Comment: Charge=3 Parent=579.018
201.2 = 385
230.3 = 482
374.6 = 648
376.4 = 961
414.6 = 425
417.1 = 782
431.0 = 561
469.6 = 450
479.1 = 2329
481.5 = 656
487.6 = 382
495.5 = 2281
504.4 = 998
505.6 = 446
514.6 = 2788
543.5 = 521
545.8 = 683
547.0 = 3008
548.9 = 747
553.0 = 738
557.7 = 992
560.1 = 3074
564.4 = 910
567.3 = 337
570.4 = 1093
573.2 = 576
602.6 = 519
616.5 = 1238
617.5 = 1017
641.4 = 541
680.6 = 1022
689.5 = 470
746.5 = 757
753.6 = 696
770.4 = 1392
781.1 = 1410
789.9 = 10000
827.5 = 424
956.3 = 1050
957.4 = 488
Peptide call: [TMT6plex]-K[TMT6plex]C[Carbamidomethyl]LEELQK[TMT6plex]
ID confidence: 99%
Calculated mass: 1734.0318 Da
Share of listed intensity explained: 25%
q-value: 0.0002
Observed mass: 1734.032 Da
Matched peaks:
560.1: b5^2
495.5: b4^2
616.5: b6^2
680.6: b7^2
504.4: y2
376.4: y1
746.5: y4
573.2: p-18^3
431.0: b3^2
505.6: y2 M+1

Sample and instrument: In terms of species, the sample is from Homo sapiens. Conditions of this sample: run type: fraction series; material: hiPSC-derived pancreatic endocrine cells and adult pancreatic islets (mixed in TMT pool); extract: basic pH reversed-phase peptide fraction. Cleavage enzyme: trypsin. Spectra were recorded on Orbitrap Fusion using CID fragmentation. MS2 resolution: low (0.5 m/z tolerance).